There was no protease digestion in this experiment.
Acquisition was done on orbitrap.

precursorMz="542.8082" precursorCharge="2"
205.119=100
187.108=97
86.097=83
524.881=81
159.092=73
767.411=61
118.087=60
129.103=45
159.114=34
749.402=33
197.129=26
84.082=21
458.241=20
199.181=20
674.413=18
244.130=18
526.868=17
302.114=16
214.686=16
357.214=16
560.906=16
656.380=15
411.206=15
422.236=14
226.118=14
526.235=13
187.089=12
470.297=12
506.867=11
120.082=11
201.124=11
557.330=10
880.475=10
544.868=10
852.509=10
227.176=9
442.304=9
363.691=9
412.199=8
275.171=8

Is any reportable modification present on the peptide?
The answer is yes: cyclisation to pyroglutamate on the N-terminus.

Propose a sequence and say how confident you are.
1) [Gln->pyro-Glu]-QIWDKILSV: 99%

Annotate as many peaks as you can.
Imm-K-NH3 84.082 | Imm-L/I 86.097 | y1+ 118.087 | Imm-W 159.092 | y2-H2O+ 187.108 | a2+ 197.129 | internal IL-CO 199.181 | internal LS 201.124 | y2+ 205.119 | internal IL 227.176 | internal DK 244.130 | internal WD 302.114 | internal DKI 357.214 | b3+ 411.206 | y7-NH3++ 422.236 | internal KILS 442.304 | internal DKIL 470.297 | b4+ 526.235 | y6+ 674.413 | b6-H2O+ 749.402 | b6+ 767.411

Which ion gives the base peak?
At m/z 205.119 the ion is y2+, which denotes the last 2 residues (SV), charge 1+.

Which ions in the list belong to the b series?
b3, b4 and b6.

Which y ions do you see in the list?
y1, y2 and y6.